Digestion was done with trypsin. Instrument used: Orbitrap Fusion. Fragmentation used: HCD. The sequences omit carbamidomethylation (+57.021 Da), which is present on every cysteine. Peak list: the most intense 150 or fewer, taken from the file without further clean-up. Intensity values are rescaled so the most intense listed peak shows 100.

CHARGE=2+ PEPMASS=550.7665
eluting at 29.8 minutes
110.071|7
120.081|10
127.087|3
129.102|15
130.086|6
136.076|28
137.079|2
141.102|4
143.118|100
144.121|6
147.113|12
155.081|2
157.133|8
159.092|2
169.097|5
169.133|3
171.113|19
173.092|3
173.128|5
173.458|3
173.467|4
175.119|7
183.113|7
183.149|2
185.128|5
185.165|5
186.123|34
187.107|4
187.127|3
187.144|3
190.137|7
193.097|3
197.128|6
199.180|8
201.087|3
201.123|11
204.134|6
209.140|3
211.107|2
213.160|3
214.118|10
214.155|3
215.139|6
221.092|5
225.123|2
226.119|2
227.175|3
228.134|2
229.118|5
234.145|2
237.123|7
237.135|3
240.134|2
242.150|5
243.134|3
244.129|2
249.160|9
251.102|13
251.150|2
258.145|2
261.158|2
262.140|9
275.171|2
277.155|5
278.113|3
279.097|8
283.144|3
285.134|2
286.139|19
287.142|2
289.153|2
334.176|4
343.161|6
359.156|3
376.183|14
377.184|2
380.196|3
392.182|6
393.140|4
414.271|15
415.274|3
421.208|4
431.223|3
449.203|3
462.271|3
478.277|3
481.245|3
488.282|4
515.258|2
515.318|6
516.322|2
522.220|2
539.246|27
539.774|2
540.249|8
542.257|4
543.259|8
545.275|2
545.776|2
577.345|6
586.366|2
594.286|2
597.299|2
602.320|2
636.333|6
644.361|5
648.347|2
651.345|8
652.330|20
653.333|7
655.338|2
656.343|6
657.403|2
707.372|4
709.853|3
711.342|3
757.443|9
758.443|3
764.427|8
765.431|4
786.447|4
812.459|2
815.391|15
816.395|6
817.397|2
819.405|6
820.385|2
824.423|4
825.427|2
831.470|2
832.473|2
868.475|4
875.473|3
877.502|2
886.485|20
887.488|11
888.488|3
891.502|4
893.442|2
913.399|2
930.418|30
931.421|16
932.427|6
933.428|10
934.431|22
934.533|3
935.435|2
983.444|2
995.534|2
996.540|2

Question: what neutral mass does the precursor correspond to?
Computed: 1099.518 Da. Method: (m/z − 1.00728) × 2.

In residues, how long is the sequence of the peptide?
Number of residues: 9.

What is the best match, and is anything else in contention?
- GIDYIYNDK (almost certain, 99%)

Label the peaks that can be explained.
147.113 (y1), 262.140 (y2), 376.183 (y3), 539.246 (y4), 652.330 (y5), 815.391 (y6), 930.418 (y7), 171.113 (b2), 286.139 (b3), 449.203 (b4), 129.102 (y1-H2O), 130.086 (y1-NH3), 244.129 (y2-H2O), 359.156 (y3-NH3), 522.220 (y4-NH3), 913.399 (y7-NH3), 143.118 (a2), 258.145 (a3), 421.208 (a4), 542.257 (precursor-NH3^2+), 392.182 (IDY internal), 393.140 (YND internal), 136.076 (Imm-Y), 137.079 (Imm-Y 13C), 144.121 (a2 13C), 287.142 (b3 13C), 377.184 (y3 13C), 540.249 (y4 13C), 653.333 (y5 13C), 816.395 (y6 13C), 817.397 (y6 13C2), 931.421 (y7 13C), 932.427 (y7 13C2)

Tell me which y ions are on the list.
y1, y2, y3, y4, y5, y6 and y7.

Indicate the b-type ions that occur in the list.
b2, b3 and b4.